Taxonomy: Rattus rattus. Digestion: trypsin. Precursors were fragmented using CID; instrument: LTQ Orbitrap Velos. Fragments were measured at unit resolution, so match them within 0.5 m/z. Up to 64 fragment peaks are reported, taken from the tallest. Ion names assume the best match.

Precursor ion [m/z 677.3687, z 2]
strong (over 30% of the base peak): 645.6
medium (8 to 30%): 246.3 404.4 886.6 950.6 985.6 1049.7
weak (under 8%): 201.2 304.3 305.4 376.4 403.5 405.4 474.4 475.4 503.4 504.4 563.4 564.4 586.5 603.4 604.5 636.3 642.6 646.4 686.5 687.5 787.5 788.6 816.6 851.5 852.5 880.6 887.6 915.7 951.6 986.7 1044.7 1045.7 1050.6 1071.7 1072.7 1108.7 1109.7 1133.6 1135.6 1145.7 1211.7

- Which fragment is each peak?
  y2+ +AR at 246.3 | y4+ +VE at 474.4 | y7+ +TM(ox)E at 851.5 | y8+ +V at 950.6 | b1+ +(itraq8)-V at 404.4 | b2+ +V at 503.4 | b3+ +T at 604.5 | b5+ +M(ox)E at 880.6 | b7+ +VE at 1108.7 | a1+ at 376.4 | b1+ iso1 at 405.4 | b2+ iso1 at 504.4 | y7+ iso1 at 852.5 | y8+ iso1 at 951.6 | b7+ iso1 at 1109.7

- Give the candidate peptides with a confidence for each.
  (itraq8)-VVTM(ox)EVEAR (confidence 0.99)